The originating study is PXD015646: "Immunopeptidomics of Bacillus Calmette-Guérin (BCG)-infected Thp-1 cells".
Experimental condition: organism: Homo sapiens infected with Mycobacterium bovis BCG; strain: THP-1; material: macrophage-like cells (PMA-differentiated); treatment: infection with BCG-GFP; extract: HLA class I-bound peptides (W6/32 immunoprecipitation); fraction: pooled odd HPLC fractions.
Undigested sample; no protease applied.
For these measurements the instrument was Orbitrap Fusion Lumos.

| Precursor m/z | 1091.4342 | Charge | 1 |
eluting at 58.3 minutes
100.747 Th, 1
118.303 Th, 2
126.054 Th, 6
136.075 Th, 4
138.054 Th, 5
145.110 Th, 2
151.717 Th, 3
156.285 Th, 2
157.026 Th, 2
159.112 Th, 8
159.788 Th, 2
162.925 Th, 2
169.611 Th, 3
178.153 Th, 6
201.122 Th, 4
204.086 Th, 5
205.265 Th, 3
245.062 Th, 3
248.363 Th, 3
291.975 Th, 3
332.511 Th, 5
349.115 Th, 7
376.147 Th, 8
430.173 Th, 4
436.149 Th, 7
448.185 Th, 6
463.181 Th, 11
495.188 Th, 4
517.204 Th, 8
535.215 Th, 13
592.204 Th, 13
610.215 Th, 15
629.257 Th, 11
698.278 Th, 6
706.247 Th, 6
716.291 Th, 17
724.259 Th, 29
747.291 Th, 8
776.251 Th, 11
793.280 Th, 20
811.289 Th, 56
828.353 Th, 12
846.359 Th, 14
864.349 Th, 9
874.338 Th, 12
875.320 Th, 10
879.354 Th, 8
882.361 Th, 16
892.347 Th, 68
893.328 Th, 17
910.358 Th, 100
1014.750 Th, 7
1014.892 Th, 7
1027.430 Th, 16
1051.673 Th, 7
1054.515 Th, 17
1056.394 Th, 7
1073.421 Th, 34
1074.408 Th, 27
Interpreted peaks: 136.075 (imm. Y), 349.115 (int. SM[Oxidation]N), 376.147 (b(3)), 436.149 (int. SM[Oxidation]NS), 448.185 (int. M[Oxidation]NSV), 463.181 (b(4)), 495.188 (int. PYSM[Oxidation]), 592.204 (b(5)-H2O), 610.215 (b(5)), 629.257 (y(5)), 698.278 (y(6)-H2O), 706.247 (b(6)-H2O), 716.291 (y(6)), 724.259 (b(6)), 747.291 (b(7)-CH4SO), 793.280 (b(7)-H2O), 811.289 (b(7)), 846.359 (b(8)-CH4SO), 879.354 (y(7)), 882.361 (a(8)), 892.347 (b(8)-H2O), 893.328 (b(8)-NH3), 910.358 (b(8)), 1027.430 (precursor-CH4SO), 1073.421 (precursor-H2O), 1074.408 (precursor-NH3)
Best hit: DPYSM[Oxidation]NSVY
Est. probability: 99%
Lower-ranked matches: nothing close
Modifications: oxidation on M5 | Error: -0.7 ppm | Bonds covered: 7 of 8 | Order taken from the database: D1-P2